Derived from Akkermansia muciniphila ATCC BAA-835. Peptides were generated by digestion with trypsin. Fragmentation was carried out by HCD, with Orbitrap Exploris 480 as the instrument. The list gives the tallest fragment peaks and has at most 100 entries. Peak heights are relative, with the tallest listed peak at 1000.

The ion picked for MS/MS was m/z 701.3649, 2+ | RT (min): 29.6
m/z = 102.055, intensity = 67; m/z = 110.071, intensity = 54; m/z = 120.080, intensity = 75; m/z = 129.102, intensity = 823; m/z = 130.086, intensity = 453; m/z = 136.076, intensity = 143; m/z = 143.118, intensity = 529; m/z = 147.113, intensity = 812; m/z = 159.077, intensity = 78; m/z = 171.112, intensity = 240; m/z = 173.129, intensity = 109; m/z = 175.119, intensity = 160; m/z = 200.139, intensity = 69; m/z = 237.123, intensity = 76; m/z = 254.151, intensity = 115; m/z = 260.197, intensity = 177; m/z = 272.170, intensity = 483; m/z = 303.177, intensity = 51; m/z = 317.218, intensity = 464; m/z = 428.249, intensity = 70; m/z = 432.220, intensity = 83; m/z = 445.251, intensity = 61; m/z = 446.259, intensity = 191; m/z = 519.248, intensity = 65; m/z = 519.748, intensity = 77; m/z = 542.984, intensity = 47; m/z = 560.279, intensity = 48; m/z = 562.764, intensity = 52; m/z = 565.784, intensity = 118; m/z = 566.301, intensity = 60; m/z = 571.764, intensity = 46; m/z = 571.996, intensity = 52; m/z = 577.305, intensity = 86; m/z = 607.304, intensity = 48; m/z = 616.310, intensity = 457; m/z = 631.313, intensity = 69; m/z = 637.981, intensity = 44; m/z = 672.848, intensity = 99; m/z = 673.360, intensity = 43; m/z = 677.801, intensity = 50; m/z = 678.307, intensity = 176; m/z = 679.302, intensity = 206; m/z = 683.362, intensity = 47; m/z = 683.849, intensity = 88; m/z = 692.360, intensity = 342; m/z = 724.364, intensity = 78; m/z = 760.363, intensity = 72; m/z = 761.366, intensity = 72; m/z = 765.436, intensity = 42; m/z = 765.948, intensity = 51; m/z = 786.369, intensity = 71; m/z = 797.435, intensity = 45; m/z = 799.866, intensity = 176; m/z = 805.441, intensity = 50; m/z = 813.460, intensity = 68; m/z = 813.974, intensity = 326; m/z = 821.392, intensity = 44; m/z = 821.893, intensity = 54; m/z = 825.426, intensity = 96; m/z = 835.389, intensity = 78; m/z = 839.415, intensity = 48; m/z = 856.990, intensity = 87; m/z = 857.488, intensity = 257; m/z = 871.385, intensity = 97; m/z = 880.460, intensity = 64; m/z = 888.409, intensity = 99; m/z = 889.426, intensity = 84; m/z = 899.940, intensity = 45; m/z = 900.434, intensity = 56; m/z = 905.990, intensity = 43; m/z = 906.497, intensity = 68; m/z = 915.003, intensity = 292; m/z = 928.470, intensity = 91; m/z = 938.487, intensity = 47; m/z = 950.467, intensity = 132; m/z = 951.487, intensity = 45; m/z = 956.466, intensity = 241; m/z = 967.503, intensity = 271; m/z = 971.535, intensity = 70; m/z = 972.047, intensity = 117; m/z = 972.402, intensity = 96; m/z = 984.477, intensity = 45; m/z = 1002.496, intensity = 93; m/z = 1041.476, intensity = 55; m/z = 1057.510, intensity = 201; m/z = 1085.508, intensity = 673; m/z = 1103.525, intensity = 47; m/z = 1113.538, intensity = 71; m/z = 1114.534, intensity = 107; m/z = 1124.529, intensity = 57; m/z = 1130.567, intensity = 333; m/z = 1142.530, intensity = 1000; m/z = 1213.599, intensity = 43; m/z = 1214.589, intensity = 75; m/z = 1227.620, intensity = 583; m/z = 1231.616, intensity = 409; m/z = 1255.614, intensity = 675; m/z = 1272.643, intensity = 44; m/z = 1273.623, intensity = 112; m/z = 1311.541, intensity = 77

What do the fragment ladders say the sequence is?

Since the precursor at m/z 701.3649 has charge 2+, its neutral mass is 1400.715 Da.

The y ladder begins at 19.018 (water plus a proton) and is read from the C-terminus:
y1 147.113: +128.095 = K
y2 260.197: +113.084 = L/I
y3 317.218: +57.021 = G
y4 446.259: +129.041 = E
y5 577.305: +131.046 = M
y6 724.364: +147.059 = F
y8 967.503: +243.139 = tentatively D + K, or R + S, order unknown
y9 1130.567: +163.064 = Y
y10 1231.616: +101.049 = T
Interval from the last y ion to the full peptide (MH+): 170.11 = tentatively A + V, or G + L/I, order unknown

b ladder as read from the N-terminus, with a proton (1.007) as the base:
b2 171.112: +170.105 = tentatively A + V, or G + L/I, order unknown
b? 825.426: +654.314 = an unread stretch
b? 956.466: +131.040 = M
b? 1085.508: +129.042 = E
b? 1142.530: +57.022 = G
b? 1255.614: +113.084 = L/I
Beyond the last b ion, up to the whole peptide (MH+, less water): 128.10 = K

These steps get as far as (170.105 Da)TY(243.139 Da)FMEGLK, leaving the gaps open. Read L as L or I.

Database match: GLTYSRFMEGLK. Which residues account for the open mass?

GL accounts for the 170.105 gap (calc. 170.106).
SR accounts for the 243.139 gap (calc. 243.133).
Peptide mass: 1400.712 Da (calculated).

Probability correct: 99%
Ions assigned: b(10)+ 1142.530, y(1)-H2O+ 129.102, y(1)+ 147.113, b(11)+ 1255.614, b(9)+ 1085.508, a(11)+ 1227.620, a(2)+ 143.118, y(3)+ 317.218, y(10)++ 616.310, y(1)-NH3+ 130.086, y(10)+ 1231.616, prec-H2O++ 692.360, y(9)+ 1130.567, y(8)+ 967.503, b(8)+ 956.466, b(2)+ 171.112, a(9)+ 1057.510, y(4)+ 446.259, y(2)+ 260.197, immonium Y 136.076, y(9)++ 565.784, b(3)-H2O+ 254.151, a(10)+ 1114.534, y(11)++ 672.848, b(7)+ 825.426, a(8)+ 928.470, y(5)+ 577.305, y(6)+ 724.364, immonium F 120.080, y(10)-NH3+ 1214.589, y(9)-NH3+ 1113.538, y(4)-H2O+ 428.249, immonium E 102.055, b(10)-H2O+ 1124.529, b(10)-H2O++ 562.764, y(5)-NH3+ 560.279, y(10)-H2O++ 607.304, b(10)++ 571.764, a(7)+ 797.435, y(10)-H2O+ 1213.599
Probably co-isolated: RFRYANNDMADLEAKLQEADAAGAR [z=4] - y(1)+ 175.119, y(3)+ 303.177, y(5)+ 445.251, y(7)+ 631.313, y(8)+ 760.363